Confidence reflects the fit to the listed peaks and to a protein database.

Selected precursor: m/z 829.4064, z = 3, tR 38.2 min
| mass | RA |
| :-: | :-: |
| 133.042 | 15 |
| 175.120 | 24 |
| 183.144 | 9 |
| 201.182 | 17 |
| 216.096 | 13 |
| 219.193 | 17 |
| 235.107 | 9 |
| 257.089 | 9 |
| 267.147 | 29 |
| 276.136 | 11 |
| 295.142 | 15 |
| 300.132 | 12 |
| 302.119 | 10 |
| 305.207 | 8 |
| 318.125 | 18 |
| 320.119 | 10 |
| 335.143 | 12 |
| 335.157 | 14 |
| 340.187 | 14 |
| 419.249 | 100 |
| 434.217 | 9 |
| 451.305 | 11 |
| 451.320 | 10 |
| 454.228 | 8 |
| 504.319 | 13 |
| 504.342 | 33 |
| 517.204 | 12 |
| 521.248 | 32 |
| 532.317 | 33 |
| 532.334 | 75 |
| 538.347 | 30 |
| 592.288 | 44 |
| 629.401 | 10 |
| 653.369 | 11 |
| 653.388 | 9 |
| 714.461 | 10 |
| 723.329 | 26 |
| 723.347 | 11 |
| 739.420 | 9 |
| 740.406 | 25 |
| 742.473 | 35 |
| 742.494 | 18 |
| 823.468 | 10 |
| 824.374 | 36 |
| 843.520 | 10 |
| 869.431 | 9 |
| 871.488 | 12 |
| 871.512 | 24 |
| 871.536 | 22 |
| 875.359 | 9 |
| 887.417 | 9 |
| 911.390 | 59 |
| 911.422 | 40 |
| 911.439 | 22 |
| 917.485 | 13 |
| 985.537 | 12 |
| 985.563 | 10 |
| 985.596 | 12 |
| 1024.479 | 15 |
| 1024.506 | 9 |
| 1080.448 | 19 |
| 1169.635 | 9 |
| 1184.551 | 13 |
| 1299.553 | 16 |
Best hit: [iTRAQ8plex]-NLPIENTTDC[Carbamidomethyl]LSTMASVC[Carbamidomethyl]R
Est. probability: 99%
Runners-up: nothing close
PTMs: an iTRAQ 8-plex tag on the N-terminus, carbamidomethylation on C10 and carbamidomethylation on C18 | Formula: C94[13C]7H172N29[15N]O36S3 | Calculated monoisotopic mass: 2485.1918 Da | Error: +2.2 ppm | Protein: CYFIP related Rac1 interactor B (CYRIB, A0ABI7WMQ5) | Species: Felis catus | Neutral mass: 2485.197 Da | Order taken from the database: D9-C10
Explained peaks:
mz,ion
175.120,y1
335.143,y2
434.217,y3
521.248,y4
592.288,y5
723.329,y6
824.374,y7
911.422,y8
1024.479,y9
1299.553,y11
419.249,b1
532.334,b2
629.401,b3
742.473,b4
871.512,b5
985.563,b6
318.125,y2-NH3
1169.635,b8-H2O
504.342,a2
843.520,a5
216.096,int NT
340.187,int PIE
454.228,int PIEN
133.042,imm C(cam)

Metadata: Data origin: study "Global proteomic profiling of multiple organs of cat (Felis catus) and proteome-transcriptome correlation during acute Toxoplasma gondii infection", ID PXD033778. Sample origin: Felis catus. Peptides were produced with trypsin as the protease. Spectra were acquired on TripleTOF 5600.